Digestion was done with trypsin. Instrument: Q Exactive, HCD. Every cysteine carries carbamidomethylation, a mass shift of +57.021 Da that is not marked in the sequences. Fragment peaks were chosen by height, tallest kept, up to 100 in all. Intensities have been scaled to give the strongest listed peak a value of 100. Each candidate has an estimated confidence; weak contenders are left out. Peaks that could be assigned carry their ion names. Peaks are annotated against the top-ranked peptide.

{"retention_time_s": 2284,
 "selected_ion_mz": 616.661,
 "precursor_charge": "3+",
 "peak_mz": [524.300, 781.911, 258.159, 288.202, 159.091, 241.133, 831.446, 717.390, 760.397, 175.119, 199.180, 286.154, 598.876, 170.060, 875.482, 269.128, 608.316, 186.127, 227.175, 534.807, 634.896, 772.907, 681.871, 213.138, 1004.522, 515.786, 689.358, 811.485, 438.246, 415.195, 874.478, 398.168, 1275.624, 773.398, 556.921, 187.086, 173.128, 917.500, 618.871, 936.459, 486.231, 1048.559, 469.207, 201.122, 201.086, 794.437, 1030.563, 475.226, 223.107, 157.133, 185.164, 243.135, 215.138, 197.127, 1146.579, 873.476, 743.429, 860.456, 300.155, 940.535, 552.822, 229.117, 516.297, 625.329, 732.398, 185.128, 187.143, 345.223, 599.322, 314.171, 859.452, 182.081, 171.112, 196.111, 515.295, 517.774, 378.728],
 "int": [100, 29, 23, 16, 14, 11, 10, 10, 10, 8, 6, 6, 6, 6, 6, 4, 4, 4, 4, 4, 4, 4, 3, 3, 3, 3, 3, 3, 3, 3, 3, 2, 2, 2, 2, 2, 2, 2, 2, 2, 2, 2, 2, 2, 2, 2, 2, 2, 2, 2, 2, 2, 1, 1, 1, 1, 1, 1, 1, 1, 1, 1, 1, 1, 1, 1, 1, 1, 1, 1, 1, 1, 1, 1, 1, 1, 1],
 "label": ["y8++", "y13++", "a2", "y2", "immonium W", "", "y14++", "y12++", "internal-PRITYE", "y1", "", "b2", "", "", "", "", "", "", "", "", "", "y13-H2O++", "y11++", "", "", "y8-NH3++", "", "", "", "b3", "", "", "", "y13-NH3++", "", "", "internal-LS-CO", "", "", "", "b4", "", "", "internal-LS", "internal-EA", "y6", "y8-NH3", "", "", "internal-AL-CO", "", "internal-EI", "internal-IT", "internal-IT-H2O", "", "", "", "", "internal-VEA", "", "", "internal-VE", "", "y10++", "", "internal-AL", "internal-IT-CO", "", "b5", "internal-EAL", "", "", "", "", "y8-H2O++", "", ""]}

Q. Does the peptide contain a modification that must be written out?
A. No, none.

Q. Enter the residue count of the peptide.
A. Number of residues: 15.

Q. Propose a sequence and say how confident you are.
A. WVEALSDPRITYEIR
Estimated confidence: 0.99
Lower-ranked matches: -

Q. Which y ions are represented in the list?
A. y1, y2, y6, y8, y10, y11, y12, y13 and y14.

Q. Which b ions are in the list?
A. b2, b3, b4 and b5.

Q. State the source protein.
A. Catalase (LOC104241039, A0A1U7Y628, Nicotiana sylvestris), residues 450 to 464; it is shared, with other genes numbering 3.